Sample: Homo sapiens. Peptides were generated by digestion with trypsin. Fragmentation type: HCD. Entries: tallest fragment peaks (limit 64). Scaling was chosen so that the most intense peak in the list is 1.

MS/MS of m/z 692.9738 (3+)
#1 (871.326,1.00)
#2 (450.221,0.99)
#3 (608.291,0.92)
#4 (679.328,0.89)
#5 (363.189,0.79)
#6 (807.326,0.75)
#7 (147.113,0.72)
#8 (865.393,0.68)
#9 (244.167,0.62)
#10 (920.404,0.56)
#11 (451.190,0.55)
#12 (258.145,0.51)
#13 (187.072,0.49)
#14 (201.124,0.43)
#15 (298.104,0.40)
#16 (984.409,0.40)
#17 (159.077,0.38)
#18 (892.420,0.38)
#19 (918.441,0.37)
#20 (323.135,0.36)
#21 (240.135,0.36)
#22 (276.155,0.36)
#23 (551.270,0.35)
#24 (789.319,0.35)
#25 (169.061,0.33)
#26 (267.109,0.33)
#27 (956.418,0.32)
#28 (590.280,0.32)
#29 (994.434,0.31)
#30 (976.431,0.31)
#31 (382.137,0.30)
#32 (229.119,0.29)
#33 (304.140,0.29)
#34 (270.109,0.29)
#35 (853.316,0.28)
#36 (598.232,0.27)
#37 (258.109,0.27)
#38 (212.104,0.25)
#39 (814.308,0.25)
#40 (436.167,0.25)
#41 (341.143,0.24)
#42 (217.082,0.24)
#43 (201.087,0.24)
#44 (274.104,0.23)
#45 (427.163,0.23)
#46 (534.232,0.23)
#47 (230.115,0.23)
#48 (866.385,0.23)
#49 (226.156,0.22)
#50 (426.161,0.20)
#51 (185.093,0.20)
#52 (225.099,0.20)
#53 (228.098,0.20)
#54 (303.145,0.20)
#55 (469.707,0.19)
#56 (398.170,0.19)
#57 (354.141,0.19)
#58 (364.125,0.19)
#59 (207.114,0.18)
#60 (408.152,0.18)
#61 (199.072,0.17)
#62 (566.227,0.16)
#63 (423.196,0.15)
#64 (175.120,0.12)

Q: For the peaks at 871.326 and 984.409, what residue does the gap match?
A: A difference of 113.083 is observed; it matches leucine or isoleucine (L/I), residue mass 113.084.

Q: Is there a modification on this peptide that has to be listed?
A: The answer is yes: oxidation on M5.

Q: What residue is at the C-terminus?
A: K, lysine.

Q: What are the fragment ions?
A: y1 +K 147.113; y2 +E 276.155; y3 +S 363.189; y4 +S 450.221; y5 +T 551.270; y6 +G 608.291; y7 +A 679.328; y9 +GE 865.393; y10 +E 994.434; b2 +PS 185.093; b4 +HE 451.190; b5 +M[Oxidation] 598.232; b7 +TD 814.308; b8 +G 871.326; b8^2+ 436.167; b9 +L 984.409; y2-H2O 258.145; y6-H2O 590.280; y10-H2O 976.431; b3-H2O 304.140; b5-CH4SO 534.232; b8-CH4SO 807.326; b8-H2O 853.316; b8-H2O^2+ 427.163; a9 956.418; internal GT 159.077; internal EG-H2O 169.061; internal EG 187.072; internal TD-H2O 199.072; internal EA 201.087; internal VE-CO 201.124; internal AGT-H2O 212.104; internal TD 217.082; internal SH 225.099; internal VE 229.119; internal AGT 230.115; internal GEA 258.109; internal HE 267.109; internal TDG 274.104; internal SHE 354.141

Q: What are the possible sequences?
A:
* PSHEM[Oxidation]TDGLVEGEAGTSSEK	99%

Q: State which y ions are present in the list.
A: y1, y2, y3, y4, y5, y6, y7, y9 and y10.